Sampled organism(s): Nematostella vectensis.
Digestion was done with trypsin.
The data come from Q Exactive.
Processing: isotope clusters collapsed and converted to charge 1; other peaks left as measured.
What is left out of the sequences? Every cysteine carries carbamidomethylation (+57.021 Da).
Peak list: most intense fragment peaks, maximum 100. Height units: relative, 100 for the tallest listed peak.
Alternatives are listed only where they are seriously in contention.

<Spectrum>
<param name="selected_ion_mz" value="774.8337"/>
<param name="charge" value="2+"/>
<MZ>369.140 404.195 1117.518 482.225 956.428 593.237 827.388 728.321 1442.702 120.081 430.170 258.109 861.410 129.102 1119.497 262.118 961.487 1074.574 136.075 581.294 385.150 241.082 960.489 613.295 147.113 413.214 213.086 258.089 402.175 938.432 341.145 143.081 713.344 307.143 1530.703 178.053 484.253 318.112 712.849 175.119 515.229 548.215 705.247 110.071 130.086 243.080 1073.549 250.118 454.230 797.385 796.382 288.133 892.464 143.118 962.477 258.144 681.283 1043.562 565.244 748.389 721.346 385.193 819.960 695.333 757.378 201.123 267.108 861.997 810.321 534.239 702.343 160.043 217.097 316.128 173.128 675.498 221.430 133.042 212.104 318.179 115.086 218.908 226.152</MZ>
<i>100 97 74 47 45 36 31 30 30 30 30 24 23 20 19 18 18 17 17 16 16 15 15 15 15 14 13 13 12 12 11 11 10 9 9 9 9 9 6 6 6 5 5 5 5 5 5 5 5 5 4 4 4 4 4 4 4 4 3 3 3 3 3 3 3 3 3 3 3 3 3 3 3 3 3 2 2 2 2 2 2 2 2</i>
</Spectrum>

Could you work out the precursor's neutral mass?
Computed: 1547.653 Da. Method: (m/z − 1.00728) × 2.

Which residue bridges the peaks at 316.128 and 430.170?
The residue mass of asparagine (N) is 114.043, which matches the gap of 114.042.

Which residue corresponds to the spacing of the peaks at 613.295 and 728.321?
For a gap of 115.026, the match is aspartate (D), with residue mass 115.027.

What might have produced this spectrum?
[Gln->pyro-Glu]-QGFNYEVDEAHEK
Confidence: 0.99

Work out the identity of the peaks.
Imm-H 110.071
Imm-F 120.081
y1-H2O 129.102
y1-NH3 130.086
Imm-Y 136.075
y1 147.113
y2-H2O 258.144
a3 288.133
b3 316.128
a4 402.175
y3 413.214
b4 430.170
y4 484.253
a5 565.244
b5 593.237
y5 613.295
b6-NH3 705.247
y6 728.321
y7 827.388
y8-H2O 938.432
y8 956.428
y9 1119.497

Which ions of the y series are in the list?
y1, y3, y4, y5, y6, y7, y8 and y9.

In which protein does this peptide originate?
NADH dehydrogenase [ubiquinone] iron-sulfur protein 4, mitochondrial (NEMVEDRAFT_v1g236104, A7SYP5), residues 134 to 146.

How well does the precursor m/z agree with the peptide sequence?
Calc. m/z 774.8337, error 0.0 ppm.

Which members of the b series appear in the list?
b3, b4 and b5.